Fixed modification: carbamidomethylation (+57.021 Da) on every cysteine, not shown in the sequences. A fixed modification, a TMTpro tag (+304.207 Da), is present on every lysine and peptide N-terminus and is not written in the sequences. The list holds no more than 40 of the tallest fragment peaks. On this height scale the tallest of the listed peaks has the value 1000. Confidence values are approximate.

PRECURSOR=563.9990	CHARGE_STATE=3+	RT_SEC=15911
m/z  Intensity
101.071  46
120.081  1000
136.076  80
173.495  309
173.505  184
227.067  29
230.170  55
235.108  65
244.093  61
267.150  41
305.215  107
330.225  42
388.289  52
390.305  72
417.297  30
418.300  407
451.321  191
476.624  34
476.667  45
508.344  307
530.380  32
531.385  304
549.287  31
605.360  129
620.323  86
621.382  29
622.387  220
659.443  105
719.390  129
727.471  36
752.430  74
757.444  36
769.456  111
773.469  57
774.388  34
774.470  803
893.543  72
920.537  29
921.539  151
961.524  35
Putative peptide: LLQDFFNGK
Estimated probability: 99%
Elemental formula: C67[13C]14H126N14[15N]4O20 | Calculated monoisotopic mass: 1688.9747 Da | Backbone bonds with an ion: 8 of 8 | Observed mass: 1688.975 Da | Order taken from the database: none
Peak annotations: immonium F at 120.081; b4 at 774.470; b1 at 418.300; y2 at 508.344; b2 at 531.385; y3 at 622.387; y1 at 451.321; b5 at 921.539; y3-17 at 605.360; y4 at 769.456; whole tag at 305.215; b3 at 659.443; y4-17 at 752.430; a1 at 390.305; a5 at 893.543; internal QD at 244.093; immonium Q at 101.071; b4-17 at 757.444

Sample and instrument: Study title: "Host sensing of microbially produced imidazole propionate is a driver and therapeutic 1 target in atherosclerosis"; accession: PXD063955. Organism of origin: Mus musculus. The digest was prepared with trypsin. The instrument in this experiment was Orbitrap Fusion; ions were fragmented by HCD.